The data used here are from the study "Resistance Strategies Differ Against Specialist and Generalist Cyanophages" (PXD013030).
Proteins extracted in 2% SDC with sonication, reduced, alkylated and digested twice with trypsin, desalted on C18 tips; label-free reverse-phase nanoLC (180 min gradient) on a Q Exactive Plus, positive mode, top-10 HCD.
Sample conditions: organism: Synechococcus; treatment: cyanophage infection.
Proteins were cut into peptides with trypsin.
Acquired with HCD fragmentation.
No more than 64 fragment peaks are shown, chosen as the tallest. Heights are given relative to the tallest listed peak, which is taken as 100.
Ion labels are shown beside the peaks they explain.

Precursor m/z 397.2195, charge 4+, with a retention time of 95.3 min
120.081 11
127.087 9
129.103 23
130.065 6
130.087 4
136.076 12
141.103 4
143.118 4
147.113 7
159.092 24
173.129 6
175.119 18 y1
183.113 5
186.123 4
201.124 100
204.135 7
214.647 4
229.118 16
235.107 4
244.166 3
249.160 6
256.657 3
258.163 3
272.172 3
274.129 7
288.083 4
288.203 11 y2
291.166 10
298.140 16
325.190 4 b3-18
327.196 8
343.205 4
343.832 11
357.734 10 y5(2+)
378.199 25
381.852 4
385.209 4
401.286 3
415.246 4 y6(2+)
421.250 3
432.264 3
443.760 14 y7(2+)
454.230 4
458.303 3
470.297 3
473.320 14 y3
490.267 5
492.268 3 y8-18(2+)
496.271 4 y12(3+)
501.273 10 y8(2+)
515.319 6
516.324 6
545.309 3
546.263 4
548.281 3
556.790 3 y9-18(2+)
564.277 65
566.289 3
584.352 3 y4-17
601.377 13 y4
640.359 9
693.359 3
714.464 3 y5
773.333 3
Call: VKDLEDGDLQK(cam)LR, 90%
Calculated monoisotopic mass: 1584.8471 Da
Explained intensity: 19%
Backbone bonds with an ion: 9 of 12
Measured neutral mass: 1584.849 Da
Residues the ladder does not order: K2-E5